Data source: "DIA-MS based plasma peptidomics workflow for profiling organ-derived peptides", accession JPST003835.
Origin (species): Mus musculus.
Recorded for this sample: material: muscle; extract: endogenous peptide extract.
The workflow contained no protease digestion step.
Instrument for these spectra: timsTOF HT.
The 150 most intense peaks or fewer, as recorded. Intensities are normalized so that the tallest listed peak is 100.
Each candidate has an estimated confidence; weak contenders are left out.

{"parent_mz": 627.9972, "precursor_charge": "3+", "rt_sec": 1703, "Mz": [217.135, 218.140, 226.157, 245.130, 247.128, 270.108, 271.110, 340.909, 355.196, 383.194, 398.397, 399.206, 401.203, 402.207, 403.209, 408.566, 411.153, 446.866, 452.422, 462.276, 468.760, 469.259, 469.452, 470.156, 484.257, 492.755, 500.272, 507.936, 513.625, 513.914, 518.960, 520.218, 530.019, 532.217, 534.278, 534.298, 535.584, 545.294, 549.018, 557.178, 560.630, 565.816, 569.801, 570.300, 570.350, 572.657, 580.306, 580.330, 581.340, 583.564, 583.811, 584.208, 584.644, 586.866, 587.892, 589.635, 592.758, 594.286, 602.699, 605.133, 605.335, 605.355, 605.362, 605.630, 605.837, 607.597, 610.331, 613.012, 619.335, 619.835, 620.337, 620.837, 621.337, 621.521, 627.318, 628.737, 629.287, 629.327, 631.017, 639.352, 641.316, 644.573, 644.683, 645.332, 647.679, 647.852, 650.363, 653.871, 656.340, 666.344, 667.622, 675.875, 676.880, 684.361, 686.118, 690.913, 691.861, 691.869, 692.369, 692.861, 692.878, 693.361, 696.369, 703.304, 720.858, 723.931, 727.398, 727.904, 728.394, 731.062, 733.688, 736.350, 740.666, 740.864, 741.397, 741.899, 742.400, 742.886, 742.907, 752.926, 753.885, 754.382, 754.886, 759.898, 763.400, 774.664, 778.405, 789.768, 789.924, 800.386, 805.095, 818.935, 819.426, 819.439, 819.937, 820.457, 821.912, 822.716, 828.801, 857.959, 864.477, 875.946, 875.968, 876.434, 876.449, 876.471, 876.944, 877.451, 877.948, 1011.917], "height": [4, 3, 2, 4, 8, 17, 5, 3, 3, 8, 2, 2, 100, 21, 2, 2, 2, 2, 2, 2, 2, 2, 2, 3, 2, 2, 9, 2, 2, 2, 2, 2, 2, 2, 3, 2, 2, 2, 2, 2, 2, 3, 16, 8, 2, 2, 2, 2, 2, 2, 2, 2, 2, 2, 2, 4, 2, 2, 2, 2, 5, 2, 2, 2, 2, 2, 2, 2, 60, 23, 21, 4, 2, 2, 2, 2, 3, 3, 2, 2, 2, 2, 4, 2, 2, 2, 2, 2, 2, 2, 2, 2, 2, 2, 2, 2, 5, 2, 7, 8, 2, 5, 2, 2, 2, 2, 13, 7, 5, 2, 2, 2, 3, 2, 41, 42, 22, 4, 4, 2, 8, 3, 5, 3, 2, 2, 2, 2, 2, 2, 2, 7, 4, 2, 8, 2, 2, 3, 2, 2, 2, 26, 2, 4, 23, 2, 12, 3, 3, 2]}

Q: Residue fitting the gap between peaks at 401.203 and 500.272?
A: Here the gap is 99.069, a match for valine (V) with its residue mass of 99.068.

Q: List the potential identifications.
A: MIPKEQKEPVMAVPGDL [firm, 99%]

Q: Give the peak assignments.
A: 401.20 = y(4); 741.90 = b(13) 2+ 13C; 741.40 = b(13) 2+; 875.95 = b(16) 2+; 876.45 = b(16) 2+ 13C; 742.40 = b(13) 2+ 13C2; 402.21 = y(4) 13C; 270.11 = internal-PGD; 569.80 = y(11)-NH3 2+; 876.94 = b(16) 2+ 13C2; 500.27 = y(5); 383.19 = y(4)-H2O; 247.13 = y(2); 570.30 = y(11)-NH3 2+ 13C; 692.37 = b(12) 2+ 13C; 691.86 = b(12) 2+; 271.11 = internal-PGD 13C; 245.13 = b(2); 217.14 = a(2); 742.91 = b(13) 2+ 13C3; 819.43 = y(15) 2+; 877.45 = b(16) 2+ 13C3; 355.20 = b(6)-H2O 2+; 403.21 = y(4) 13C2; 399.21 = internal-PVMA; 656.34 = b(11) 2+; 789.92 = b(14) 2+; 875.97 = y(16) 2+; 484.26 = b(8)-NH3 2+; 492.76 = b(8) 2+; 876.47 = y(16) 2+ 13C

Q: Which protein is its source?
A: Myozenin-3 (Myoz3, Q8R4E4), residues 1 to 17.

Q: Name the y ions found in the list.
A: y2, y4, y5, y15 and y16.

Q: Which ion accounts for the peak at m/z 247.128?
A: Assignment for m/z 247.128: y(2), i.e. the last 2 residues (DL), charge 1+.